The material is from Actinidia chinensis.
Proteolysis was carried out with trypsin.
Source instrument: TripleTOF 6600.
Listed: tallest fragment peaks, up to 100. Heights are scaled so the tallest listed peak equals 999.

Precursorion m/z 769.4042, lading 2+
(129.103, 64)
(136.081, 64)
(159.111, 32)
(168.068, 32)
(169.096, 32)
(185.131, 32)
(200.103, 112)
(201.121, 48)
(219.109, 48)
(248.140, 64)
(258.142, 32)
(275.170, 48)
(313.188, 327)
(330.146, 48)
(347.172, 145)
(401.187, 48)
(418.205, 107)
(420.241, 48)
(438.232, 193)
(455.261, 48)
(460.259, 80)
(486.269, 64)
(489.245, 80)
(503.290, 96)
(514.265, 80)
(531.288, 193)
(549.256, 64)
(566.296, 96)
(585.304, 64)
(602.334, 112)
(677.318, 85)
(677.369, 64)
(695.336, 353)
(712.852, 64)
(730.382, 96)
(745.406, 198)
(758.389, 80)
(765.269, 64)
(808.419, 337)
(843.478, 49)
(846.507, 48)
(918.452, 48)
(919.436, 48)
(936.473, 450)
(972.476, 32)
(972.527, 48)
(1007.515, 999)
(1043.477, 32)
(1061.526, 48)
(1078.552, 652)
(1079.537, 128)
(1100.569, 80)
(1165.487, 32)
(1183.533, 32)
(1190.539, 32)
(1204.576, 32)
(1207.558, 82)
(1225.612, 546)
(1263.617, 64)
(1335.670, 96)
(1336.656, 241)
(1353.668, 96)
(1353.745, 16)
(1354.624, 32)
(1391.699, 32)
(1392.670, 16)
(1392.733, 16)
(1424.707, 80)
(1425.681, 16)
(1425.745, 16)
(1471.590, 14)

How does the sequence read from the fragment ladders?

The neutral mass calculated from the precursor m/z 769.4042 and charge 2+ is 1536.794 Da.

The y ions, taken from the C-terminus, build up from water plus a proton (19.018):
y2 275.170: +256.152 = possibly K + Q
y3 438.232: +163.062 = Y
y4 566.296: +128.064 = Q
y5 695.336: +129.040 = E
y6 808.419: +113.083 = L/I
y7 936.473: +128.054 = Q
y8 1007.515: +71.042 = A
y9 1078.552: +71.037 = A
y10 1225.612: +147.060 = F
y11 1353.668: +128.056 = Q
y12 1424.707: +71.039 = A
End of the y ladder to MH+: 113.09 = L/I

The b ions, taken from the N-terminus, build up from a proton (1.007):
b2 185.131: +184.124 = possibly A + L/I
b3 313.188: +128.057 = Q
b4 460.259: +147.071 = F
b5 531.288: +71.029 = A
b6 602.334: +71.046 = A
b7 730.382: +128.048 = Q
b8 843.478: +113.096 = L/I
b9 972.527: +129.049 = E
b10 1100.569: +128.042 = Q
b11 1263.617: +163.048 = Y
From the last b ion up to MH+ less water: 256.17 = possibly K + K

Together the steps give LAQFAAQLEQY<256.152>, with each open stretch written as its mass. Each L may be isoleucine.

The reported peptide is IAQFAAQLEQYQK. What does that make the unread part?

The gap of 256.152 is QK, calculated 256.154.
Whole peptide: calculated 1536.794 Da, measured 1536.794.

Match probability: 0.99
What each peak is:
y8 1007.515
y9 1078.552
y10 1225.612
y7 936.473
y5 695.336
y6 808.419
b3 313.188
y11-NH3 1336.656
y3 438.232
b5 531.288
int(AQF) 347.172
int(AQ) 200.103
b6 602.334
int(AQFA) 418.205
y11-H2O 1335.670
y4 566.296
b7 730.382
y11 1353.668
y5-H2O 677.318
b4 460.259
b5-NH3 514.265
b10 1100.569
y12 1424.707
y1-H2O 129.103
y4-NH3 549.256
b6-NH3 585.304
y12 2+ 712.852
b11 1263.617
b8 843.478
y2 275.170
y7-H2O 918.452
y7-NH3 919.436
b9 972.527
y9-NH3 1061.526
y2-NH3 258.142
b2 185.131
b12 1391.699